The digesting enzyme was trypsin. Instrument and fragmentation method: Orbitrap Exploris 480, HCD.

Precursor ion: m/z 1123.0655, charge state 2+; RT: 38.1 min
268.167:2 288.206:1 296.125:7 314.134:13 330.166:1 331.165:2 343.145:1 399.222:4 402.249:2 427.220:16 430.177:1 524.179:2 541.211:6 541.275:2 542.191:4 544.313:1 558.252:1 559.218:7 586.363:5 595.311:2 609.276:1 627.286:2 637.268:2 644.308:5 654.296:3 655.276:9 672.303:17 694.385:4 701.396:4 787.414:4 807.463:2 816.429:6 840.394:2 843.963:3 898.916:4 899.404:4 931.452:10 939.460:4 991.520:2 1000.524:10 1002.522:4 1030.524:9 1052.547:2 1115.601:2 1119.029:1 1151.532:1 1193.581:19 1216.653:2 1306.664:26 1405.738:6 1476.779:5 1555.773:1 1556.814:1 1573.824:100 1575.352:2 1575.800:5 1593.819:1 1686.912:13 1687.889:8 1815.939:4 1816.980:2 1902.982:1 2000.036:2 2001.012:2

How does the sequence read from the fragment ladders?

Since the precursor at m/z 1123.0655 has charge 2+, its neutral mass is 2244.116 Da.

y ladder, starting at 19.018 for water plus a proton, read from the C-terminus:
y2 288.206: +269.188 = possibly L/I + R
y3 402.249: +114.043 = N
y5 586.363: +184.114 = possibly A + L/I
y6 701.396: +115.033 = D
y7 816.429: +115.033 = D
y8 931.452: +115.023 = D
y9 1030.524: +99.072 = V
y10 1193.581: +163.057 = Y
y11 1306.664: +113.083 = L/I
y12 1405.738: +99.074 = V
y13 1476.779: +71.041 = A
y14 1573.824: +97.045 = P
y15 1686.912: +113.088 = L/I
y16 1815.939: +129.027 = E
y17 1902.982: +87.043 = S
y18 2000.036: +97.054 = P
The gap from the last y ion to the whole peptide (MH+) is 245.09, which corresponds to possibly M + N

Reading the b ions from the N-terminus, with a proton (1.007) as the start:
b(n) 343.145: +342.138 = a gap, left open
b(n) 430.177: +87.032 = S
b(n) 559.218: +129.041 = E
b(n) 672.303: +113.085 = L/I
b(n) 840.394: +168.091 = possibly A + P
b(n) 939.460: +99.066 = V
b(n) 1052.547: +113.087 = L/I

Sequence with mass gaps: [245.09 Da]PSELPAVLYVDDD[184.114 Da]N[269.188 Da]. Mass does not tell L from I, so L stands for either.

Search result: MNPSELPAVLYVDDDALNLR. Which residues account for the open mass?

245.09: MN, 245.083 by calculation
184.114: AL, 184.121 by calculation
269.188: LR, 269.185 by calculation
Peptide mass: 2244.110 Da (calculated).

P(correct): 99%
Annotation:
288.206	y2 +LR
402.249	y3 +N
586.363	y5 +AL
701.396	y6 +D
816.429	y7 +D
931.452	y8 +D
1030.524	y9 +V
1193.581	y10 +Y
1306.664	y11 +L
1405.738	y12 +V
1476.779	y13 +A
1573.824	y14 +P
787.414	y14^2
1686.912	y15 +L
843.963	y15^2
1815.939	y16 +E
1902.982	y17 +S
2000.036	y18 +P
1000.524	y18^2
343.145	b3 +MNP
430.177	b4 +S
559.218	b5 +E
672.303	b6 +L
840.394	b8 +PA
939.460	b9 +V
1052.547	b10 +L
1556.814	y14-17
991.520	y18-18^2
541.211	b5-18
542.191	b5-17
654.296	b6-18
655.276	b6-17
644.308	a6
268.167	PAV internal
296.125	PSE-18 internal
314.134	PSE internal
330.166	SEL internal
427.220	PSEL internal
544.313	PAVLY internal
595.311	PSELPA internal